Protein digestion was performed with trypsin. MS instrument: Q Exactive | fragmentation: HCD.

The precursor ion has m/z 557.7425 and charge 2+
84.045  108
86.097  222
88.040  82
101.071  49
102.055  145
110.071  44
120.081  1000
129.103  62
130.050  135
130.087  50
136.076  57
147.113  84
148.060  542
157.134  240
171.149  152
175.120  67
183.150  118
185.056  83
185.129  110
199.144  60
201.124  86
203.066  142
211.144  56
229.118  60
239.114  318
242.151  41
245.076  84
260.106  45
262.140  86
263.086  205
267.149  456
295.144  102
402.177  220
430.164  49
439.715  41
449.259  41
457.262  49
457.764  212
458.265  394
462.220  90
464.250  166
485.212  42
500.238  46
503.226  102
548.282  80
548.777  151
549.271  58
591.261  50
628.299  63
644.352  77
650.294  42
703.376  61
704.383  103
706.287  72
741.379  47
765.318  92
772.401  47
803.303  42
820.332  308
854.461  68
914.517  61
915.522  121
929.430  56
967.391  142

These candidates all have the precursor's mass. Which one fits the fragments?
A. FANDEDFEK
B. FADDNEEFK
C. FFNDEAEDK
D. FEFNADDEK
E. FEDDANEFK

Candidate C: FFNDEAEDK. b and y ions with a match: 2 for A, 2 for B, 8 for C, 2 for D and 2 for E.

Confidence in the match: good
Matched peaks:
* 147.113 = y1
* 262.140 = y2
* 462.220 = y4
* 591.261 = y5
* 706.287 = y6
* 820.332 = y7
* 967.391 = y8
* 295.144 = b2
* 129.103 = y1-H2O
* 130.087 = y1-NH3
* 803.303 = y7-NH3
* 267.149 = a2
* 84.045 = E-H2O immonium
* 88.040 = D immonium
* 102.055 = E immonium
* 120.081 = F immonium
Likely interfering peptide: THYTFDSDE (2+, m/z 557.72): y1 148.060, b2 239.114, y2 263.086, b3 402.177, b4 503.226, b5 650.294, b6 765.318